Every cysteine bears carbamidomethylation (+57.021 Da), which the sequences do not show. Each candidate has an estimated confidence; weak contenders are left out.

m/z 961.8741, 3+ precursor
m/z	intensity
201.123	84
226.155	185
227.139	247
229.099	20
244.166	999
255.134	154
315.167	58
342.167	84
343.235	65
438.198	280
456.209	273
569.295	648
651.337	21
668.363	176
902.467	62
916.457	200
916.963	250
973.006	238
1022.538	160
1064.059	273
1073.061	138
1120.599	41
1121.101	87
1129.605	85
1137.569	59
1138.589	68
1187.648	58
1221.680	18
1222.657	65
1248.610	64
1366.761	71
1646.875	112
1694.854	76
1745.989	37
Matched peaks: 201.123 [internal LS], 226.155 [y2-H2O], 227.139 [a2], 244.166 [y2], 255.134 [b2], 315.167 [internal LSN], 342.167 [b3], 343.235 [y3], 438.198 [b4-H2O], 456.209 [b4], 569.295 [b5], 651.337 [b6-NH3], 668.363 [b6], 916.457 [b16²⁺], 916.963 [b16²⁺ iso1], 973.006 [b17²⁺], 1064.059 [b19-H2O²⁺], 1073.061 [b19²⁺], 1120.599 [b20-H2O²⁺], 1121.101 [b20-NH3²⁺], 1129.605 [b20²⁺], 1137.569 [b10], 1221.680 [b22²⁺], 1694.854 [b15]
Putative IDs:
- [Delta:H(2)C(2)]-DLSNLVKPEDIVESEHLVTLLAVVPK (good, 90%)
Calculated mass: 2882.6005 Da
Mass error: -0.0 ppm
Intensity explained: 87%
Cleavages seen: 14 of 25
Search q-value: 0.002
Measured neutral mass: 2882.600 Da

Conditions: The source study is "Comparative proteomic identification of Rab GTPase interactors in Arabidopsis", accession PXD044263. Taxon: Arabidopsis thaliana. Experimental condition: strain: Col-0; material: roots; treatment: naphthyl acetic acid; dose: 5 µM; time: 3 days after treatment (17 days growth); medium: 0.3x Murashige and Skoog, 1% sucrose, liquid; extract: anti-GFP co-immunoprecipitation of crosslinked microsomes. The proteins were cleaved with trypsin. The mass spectrometer was Q Exactive.